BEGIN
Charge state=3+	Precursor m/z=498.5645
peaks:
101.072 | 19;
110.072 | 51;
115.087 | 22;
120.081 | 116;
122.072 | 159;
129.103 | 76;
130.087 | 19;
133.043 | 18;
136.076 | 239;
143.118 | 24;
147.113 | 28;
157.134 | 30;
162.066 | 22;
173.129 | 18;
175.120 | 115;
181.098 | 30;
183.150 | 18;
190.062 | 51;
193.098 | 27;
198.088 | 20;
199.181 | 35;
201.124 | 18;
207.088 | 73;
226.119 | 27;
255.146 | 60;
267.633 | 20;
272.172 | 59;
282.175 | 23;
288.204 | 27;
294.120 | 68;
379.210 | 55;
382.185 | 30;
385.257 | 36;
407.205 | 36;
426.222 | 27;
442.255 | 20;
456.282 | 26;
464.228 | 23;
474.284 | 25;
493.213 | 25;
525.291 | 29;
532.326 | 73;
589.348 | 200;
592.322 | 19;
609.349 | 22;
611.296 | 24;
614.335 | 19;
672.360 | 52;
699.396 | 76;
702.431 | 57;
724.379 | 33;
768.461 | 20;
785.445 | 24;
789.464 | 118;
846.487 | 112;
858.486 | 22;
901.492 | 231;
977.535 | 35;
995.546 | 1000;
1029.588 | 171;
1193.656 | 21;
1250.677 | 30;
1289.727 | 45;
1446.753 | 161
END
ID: YC(cam)C(cam)PQLFVNHR (fairly high, 90%)
Mass error: +0.9 ppm
Bonds covered: 5 of 10
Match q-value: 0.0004
Protein match: Scm-like with four MBT domains protein 2 (Sfmbt2, Q5DTW2)
Residues: 526-536
Protein's organism: Mus musculus
Measured neutral mass: 1492.672 Da
Residues the ladder does not order: Y1-Q5, N9-H10
Peak identities: 101.072: imm Q | 110.072: imm H | 120.081: imm F | 133.043: imm C(cam) | 136.076: imm Y | 175.120: y1 | 426.222: y3 | 525.291: y4 | 672.360: y5 | 785.445: y6

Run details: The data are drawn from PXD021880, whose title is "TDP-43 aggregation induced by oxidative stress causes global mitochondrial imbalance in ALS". In terms of species, the sample is from Mus musculus. Protease used: trypsin. Acquisition was done on Q Exactive HF. These are deconvoluted peaks, so an ion of higher charge, the precursor included, can appear at its 1+ m/z.